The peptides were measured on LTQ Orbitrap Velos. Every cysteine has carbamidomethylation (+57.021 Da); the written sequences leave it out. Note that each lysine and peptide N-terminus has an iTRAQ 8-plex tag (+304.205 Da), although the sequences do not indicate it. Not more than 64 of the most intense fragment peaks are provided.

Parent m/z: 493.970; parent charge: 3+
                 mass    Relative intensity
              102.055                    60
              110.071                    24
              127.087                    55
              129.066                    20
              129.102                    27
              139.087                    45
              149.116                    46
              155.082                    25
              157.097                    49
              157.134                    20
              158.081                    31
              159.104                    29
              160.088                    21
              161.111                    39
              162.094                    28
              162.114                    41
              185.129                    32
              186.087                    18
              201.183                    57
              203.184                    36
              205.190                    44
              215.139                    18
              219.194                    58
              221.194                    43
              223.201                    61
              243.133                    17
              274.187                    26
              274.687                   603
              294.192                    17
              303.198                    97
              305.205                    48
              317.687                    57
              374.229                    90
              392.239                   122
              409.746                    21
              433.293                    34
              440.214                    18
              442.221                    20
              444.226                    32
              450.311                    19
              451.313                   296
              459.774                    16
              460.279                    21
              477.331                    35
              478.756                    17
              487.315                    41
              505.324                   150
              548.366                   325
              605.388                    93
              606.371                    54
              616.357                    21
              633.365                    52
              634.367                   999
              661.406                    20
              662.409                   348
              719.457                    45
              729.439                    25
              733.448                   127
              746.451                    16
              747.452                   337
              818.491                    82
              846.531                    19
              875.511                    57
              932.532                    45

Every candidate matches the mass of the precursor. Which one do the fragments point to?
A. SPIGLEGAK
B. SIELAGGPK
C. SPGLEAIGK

SIELAGGPK, candidate B. Matched fragment ions of the b and y series: 2 for A, 15 for B and 2 for C.

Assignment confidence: 99%
Explained peaks: 102.055 E immonium, 127.087 GP-CO internal, 129.066 AG internal, 155.082 GP internal, 157.134 LA-CO internal, 185.129 LA internal, 186.087 AGG internal, 215.139 IE-CO internal, 243.133 IE internal, 274.687 y2²⁺, 303.198 y3²⁺, 305.205 whole tag, 392.239 b1, 451.313 y1, 477.331 a2, 487.315 b2-H2O, 505.324 b2, 548.366 y2, 605.388 y3, 606.371 a3, 616.357 b3-H2O, 634.367 b3, 662.409 y4, 719.457 a4, 729.439 b4-H2O, 733.448 y5, 747.452 b4, 818.491 b5, 846.531 y6, 875.511 b6, 932.532 b7